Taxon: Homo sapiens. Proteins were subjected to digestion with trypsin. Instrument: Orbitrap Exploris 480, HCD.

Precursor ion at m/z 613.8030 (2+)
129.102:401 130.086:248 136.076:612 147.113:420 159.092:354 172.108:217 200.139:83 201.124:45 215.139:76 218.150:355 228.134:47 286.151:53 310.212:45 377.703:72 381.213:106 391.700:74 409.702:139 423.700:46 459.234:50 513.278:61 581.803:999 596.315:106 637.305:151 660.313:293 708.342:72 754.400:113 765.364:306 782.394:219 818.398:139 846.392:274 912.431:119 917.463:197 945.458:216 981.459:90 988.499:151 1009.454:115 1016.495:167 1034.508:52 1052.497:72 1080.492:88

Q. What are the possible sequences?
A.
1) GREIGM(ox)WYAK (99%)

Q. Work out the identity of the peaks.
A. 147.113 y(1); 218.150 y(2); 381.213 y(3); 513.278 b(5); 660.313 b(6); 846.392 b(7); 423.700 b(7)^2+; 1009.454 b(8); 1080.492 b(9); 129.102 y(1)-H2O; 130.086 y(1)-NH3; 200.139 y(2)-H2O; 201.124 y(2)-NH3; 596.315 b(6)-CH4SO; 782.394 b(7)-CH4SO; 945.458 b(8)-CH4SO; 1016.495 b(9)-CH4SO; 818.398 a(7); 981.459 a(8); 1052.497 a(9); 581.803 precursor-CH4SO^2+; 286.151 RE internal; 136.076 imm Y; 159.092 imm W